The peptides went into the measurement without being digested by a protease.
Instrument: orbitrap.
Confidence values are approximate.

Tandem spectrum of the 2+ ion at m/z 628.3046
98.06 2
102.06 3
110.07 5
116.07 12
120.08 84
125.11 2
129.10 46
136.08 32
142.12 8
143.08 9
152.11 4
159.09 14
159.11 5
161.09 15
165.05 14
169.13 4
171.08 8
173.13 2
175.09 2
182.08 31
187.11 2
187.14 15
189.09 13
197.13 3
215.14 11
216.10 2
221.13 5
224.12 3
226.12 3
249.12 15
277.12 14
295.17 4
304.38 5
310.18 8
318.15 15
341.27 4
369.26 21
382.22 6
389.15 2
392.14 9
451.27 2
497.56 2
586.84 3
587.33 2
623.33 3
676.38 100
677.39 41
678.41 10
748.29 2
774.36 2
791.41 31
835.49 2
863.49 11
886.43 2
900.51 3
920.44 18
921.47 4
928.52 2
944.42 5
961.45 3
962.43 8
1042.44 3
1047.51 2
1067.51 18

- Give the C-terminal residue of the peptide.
  Tyrosine [Y].

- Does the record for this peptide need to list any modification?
  No reportable modification.

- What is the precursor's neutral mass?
  Subtract 1.00728 from the m/z and multiply the result by 2: 1254.595 Da.

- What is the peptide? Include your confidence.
  STFEDPQRLY
How sure: 0.99
Lower-ranked matches: none

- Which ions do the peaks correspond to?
  102.06 [imm. E]; 120.08 [imm. F]; 136.08 [imm. Y]; 161.09 [a_2]; 171.08 [b_2-H2O]; 182.08 [y_1]; 189.09 [b_2]; 221.13 [internal-TF-CO]; 226.12 [internal-PQ]; 249.12 [internal-TF]; 277.12 [internal-FE]; 295.17 [y_2]; 318.15 [b_3-H2O]; 382.22 [internal-PQR]; 392.14 [internal-FED]; 451.27 [y_3]; 676.38 [y_5]; 791.41 [y_6]; 920.44 [y_7]; 944.42 [b_8-NH3]; 961.45 [b_8]; 1067.51 [y_8]